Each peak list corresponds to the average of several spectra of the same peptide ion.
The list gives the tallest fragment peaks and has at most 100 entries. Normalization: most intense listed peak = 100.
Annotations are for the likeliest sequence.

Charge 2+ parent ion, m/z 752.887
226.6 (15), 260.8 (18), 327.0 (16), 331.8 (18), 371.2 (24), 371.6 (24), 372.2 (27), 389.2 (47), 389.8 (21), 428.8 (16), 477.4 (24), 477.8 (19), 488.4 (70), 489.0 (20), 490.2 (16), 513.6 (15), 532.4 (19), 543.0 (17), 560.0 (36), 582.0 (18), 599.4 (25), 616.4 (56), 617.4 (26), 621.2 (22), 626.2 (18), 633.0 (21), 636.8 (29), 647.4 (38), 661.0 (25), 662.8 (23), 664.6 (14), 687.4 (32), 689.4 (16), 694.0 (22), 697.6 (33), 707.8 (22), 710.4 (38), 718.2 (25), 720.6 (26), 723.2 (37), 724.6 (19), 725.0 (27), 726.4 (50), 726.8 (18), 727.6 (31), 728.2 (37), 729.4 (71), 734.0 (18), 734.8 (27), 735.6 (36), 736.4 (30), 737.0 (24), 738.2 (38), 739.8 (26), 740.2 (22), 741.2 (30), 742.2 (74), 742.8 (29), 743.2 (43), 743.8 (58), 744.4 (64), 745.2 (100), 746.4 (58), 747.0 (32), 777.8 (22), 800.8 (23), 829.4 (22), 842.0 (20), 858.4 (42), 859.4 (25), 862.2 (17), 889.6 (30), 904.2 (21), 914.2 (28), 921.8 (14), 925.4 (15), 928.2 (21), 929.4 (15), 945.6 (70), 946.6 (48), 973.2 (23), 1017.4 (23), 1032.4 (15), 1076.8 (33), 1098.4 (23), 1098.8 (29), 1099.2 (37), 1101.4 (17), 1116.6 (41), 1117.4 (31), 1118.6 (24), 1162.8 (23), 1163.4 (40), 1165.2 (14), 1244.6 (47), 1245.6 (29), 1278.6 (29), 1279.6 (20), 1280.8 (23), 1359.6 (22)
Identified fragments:
m/z 745.2: y6
m/z 488.4: y4
m/z 945.6: y8
m/z 743.8: p-H2O 2+
m/z 616.4: y5
m/z 946.6: y8 isotope
m/z 1244.6: b11
m/z 389.2: y3
m/z 858.4: y7
m/z 1116.6: b10
m/z 1163.4: y10
m/z 647.4: b6
m/z 1076.8: y9
m/z 1117.4: b10 isotope
m/z 889.6: b8
m/z 1245.6: b11 isotope
m/z 1278.6: y11
m/z 372.2: y3-NH3
m/z 617.4: y5 isotope
m/z 599.4: y5-NH3
m/z 859.4: y7 isotope
m/z 371.2: y3-H2O
m/z 1017.4: b9
m/z 1279.6: y11 isotope
Top candidate: ILDSMSLEQVQNK
Reliability: confident
Mods: none
Chemical formula: C63H109N17O23S
Intensity explained: 33%
Cleavages seen: 10 of 12
Residues the ladder does not order: N12-K13

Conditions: Sample source (organism): Danio rerio. The technique used to fragment the peptides was CID. Low-resolution MS/MS; allow 0.5 m/z on fragment masses.